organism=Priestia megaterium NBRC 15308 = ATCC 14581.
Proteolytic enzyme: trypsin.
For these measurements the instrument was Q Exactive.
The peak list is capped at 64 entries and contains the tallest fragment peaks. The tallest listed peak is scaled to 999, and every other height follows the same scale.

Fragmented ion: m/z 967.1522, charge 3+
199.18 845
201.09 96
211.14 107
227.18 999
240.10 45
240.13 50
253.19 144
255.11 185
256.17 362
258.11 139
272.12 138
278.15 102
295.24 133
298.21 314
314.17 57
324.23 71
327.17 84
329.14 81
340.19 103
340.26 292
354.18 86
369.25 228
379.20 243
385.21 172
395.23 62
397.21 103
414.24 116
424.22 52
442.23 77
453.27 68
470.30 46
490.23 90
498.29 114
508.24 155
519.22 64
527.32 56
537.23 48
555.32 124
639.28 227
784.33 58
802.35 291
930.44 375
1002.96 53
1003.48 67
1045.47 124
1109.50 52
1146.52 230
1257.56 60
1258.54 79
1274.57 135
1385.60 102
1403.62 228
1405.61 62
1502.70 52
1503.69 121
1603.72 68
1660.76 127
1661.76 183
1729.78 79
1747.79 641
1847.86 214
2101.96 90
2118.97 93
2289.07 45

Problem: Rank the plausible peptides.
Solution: ILIAAEGINGTVSGTVEQTDKYMETMK - confident

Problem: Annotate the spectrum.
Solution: 278.15 = y2, 379.20 = y3, 508.24 = y4, 639.28 = y5, 802.35 = y6, 930.44 = y7, 1045.47 = y8, 1146.52 = y9, 1274.57 = y10, 1403.62 = y11, 1502.70 = y12, 1603.72 = y13, 1660.76 = y14, 1747.79 = y15, 1002.96 = y18 2+, 2118.97 = y19, 2289.07 = y21, 227.18 = b2, 340.26 = b3, 490.23 = y4-H2O, 784.33 = y6-H2O, 1257.56 = y10-NH3, 1385.60 = y11-H2O, 1729.78 = y15-H2O, 2101.96 = y19-NH3, 199.18 = a2, 201.09 = internal AE, 240.10 = internal EQ-H2O, 256.17 = internal IAA, 258.11 = internal EQ, 272.12 = internal AAE, 298.21 = internal LIA, 329.14 = internal AAEG, 369.25 = internal LIAA, 385.21 = internal IAAE, 1661.76 = y14 M+1